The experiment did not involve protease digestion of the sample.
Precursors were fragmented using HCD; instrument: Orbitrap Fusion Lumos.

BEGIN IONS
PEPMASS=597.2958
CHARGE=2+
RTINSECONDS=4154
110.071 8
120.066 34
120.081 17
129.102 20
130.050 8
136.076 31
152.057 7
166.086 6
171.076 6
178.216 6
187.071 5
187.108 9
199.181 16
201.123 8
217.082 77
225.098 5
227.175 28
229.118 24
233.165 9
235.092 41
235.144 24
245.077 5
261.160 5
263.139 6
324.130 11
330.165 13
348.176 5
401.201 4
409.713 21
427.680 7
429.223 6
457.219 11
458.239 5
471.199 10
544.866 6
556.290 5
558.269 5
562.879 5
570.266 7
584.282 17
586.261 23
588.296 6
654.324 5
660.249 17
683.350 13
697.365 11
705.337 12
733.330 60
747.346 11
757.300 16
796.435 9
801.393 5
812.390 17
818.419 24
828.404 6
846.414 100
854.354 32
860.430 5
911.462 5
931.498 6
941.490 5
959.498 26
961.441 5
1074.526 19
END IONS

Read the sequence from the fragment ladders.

The neutral mass of the precursor (m/z 597.2958, 2+) is 1192.577 Da.

y series, C-terminal end first, starting from the mass of water plus a proton (19.018):
y1 120.066: +101.048 = T
y2 235.092: +115.026 = D
y3 348.176: +113.084 = L/I
Taking the last y ion from MH+ leaves 845.41 = an unassigned stretch

b series (read from the N-terminus; start 1.007, a proton):
b2 263.139: +262.132 = a gap, perhaps V + Y
b4 457.219: +194.080 = a gap, perhaps G + H
b5 586.261: +129.042 = E
b6 733.330: +147.069 = F
b7 846.414: +113.084 = L/I
b8 959.498: +113.084 = L/I
b9 1074.526: +115.028 = D
Remainder from the last b ion to MH+ minus water: 101.05 = T

From these steps alone: (262.132 Da)(194.080 Da)EFLLDT. Leu and Ile weigh the same, so both are written L.

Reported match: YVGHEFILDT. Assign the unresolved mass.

- YV: calculated 262.132, observed 262.132
- GH: calculated 194.080, observed 194.080
The peptide's calculated mass is 1192.576 Da.

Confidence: 0.99
Peak identities: 110.071: immonium H, 120.066: y1, 120.081: immonium F, 136.076: immonium Y, 199.181: internal IL-CO, 201.123: internal LD-CO, 217.082: y2-H2O, 227.175: internal IL, 229.118: internal LD, 233.165: internal FI-CO, 235.092: y2, 235.144: a2, 261.160: internal FI, 263.139: b2, 324.130: internal GHE, 330.165: y3-H2O, 348.176: y3, 429.223: a4, 457.219: b4, 471.199: internal GHEF, 558.269: a5, 586.261: b5, 588.296: prec-H2O++, 705.337: a6, 733.330: b6, 818.419: a7, 828.404: b7-H2O, 846.414: b7, 931.498: a8, 941.490: b8-H2O, 959.498: b8, 1074.526: b9